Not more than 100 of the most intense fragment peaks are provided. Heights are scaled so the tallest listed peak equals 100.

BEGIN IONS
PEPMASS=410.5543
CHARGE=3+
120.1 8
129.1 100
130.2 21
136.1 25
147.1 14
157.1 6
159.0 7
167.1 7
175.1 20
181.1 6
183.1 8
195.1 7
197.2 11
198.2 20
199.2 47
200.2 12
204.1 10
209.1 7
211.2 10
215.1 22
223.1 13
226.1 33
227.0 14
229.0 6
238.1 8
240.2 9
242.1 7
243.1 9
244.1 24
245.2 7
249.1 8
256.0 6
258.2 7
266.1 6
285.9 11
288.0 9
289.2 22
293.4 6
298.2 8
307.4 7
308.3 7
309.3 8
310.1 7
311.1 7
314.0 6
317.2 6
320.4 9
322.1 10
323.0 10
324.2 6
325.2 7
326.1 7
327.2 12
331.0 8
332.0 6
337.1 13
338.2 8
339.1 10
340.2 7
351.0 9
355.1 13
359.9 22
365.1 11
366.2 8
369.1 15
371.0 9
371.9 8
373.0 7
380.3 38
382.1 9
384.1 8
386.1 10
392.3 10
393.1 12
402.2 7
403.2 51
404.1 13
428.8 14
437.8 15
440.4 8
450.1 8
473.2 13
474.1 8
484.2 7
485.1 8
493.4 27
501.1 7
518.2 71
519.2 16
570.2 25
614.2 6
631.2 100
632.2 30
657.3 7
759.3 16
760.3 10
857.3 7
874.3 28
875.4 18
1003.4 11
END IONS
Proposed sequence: ILEN[+0.9840]KIDNNR
Reliability: 0.98
Also possible: n/a
PTMs: deamidation on N4
Chemical formula: C51H88N16O19
Precursor error: -0.1 ppm
Intensity explained: 32%
Bond coverage: 8 of 9
Observed mass: 1228.641 Da
Fragment matches:
mz,ion
631.2,y5
518.2,y4
403.2,y3
199.2,a2
380.3,y6^2+
632.2,y5 iso1
289.2,y2
175.1,y1
759.3,y6
519.2,y4 iso1
437.8,y7^2+
404.1,y3 iso1
1003.4,y8
386.1,y3-17
209.1,b2-18
157.1,y1-18

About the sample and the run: Organism: Plasmodium berghei anka. Recorded for this sample: strain: ANKA; extract: anti-HA co-immunoprecipitation. Fragment masses are of low resolution, good to about 0.5 m/z.